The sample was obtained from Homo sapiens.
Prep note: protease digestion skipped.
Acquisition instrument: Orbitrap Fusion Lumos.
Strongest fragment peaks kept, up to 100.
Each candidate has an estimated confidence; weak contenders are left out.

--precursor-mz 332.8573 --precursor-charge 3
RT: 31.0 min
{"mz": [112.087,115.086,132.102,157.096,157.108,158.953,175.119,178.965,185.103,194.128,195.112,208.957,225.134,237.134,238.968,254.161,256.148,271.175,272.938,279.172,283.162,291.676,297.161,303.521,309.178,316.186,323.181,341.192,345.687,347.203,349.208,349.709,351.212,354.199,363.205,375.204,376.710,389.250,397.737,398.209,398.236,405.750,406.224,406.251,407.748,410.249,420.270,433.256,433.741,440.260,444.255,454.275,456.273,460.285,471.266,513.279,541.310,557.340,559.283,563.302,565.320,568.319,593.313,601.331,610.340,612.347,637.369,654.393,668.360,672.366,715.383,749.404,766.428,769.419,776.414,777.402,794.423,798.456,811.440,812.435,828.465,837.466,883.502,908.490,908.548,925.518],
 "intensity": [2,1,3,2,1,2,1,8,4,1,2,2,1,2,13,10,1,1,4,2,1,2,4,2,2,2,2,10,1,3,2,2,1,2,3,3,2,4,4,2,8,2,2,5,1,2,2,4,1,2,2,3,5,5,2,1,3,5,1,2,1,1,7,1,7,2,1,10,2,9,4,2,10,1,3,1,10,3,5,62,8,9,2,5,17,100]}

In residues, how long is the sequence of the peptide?
It has 9 residues.

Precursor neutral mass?
Neutral mass: 995.550 Da; formula: (m/z − 1.00728) × 3.

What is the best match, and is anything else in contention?
  ARPAREPSL (prob. 98%)

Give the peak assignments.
[(112.087, "imm. R-NH3"), (132.102, "y1"), (309.178, "y8^3"), (316.186, "y3"), (341.192, "b6^2"), (601.331, "y5"), (672.366, "y6"), (769.419, "y7"), (908.490, "y8-NH3"), (925.518, "y8")]